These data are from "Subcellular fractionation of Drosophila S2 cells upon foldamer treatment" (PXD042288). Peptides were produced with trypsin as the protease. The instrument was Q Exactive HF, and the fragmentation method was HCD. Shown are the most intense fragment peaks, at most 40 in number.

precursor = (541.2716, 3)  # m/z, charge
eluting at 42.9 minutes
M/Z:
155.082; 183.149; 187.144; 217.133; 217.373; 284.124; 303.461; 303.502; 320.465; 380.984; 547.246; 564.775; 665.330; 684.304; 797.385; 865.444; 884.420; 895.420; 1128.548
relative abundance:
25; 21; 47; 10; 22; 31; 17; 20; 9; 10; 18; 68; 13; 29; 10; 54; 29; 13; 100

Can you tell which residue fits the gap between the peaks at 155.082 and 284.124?
Subtraction gives 129.042, which matches the residue mass of glutamate (E) (129.043).

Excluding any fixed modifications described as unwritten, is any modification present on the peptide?
No reportable modification.

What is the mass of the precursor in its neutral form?
Mass (neutral) 1620.793 Da, computed as (m/z − 1.00728) × 3.

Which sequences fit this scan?
1. PGEPIPFSIHEQDR: 0.99

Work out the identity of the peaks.
  1128.55 y9
  564.78 y9(2+)
  284.12 b3
  884.42 y7
  684.30 y5
  155.08 b2
  547.25 y4
  797.39 y6

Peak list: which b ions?
b2 and b3.

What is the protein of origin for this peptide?
GH01576p (msk, Q86NK4), residues 77 to 90.

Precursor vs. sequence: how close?
The calculated value is m/z 541.2705, and the resulting error is +2.1 ppm.

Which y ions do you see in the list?
y4, y5, y6, y7 and y9.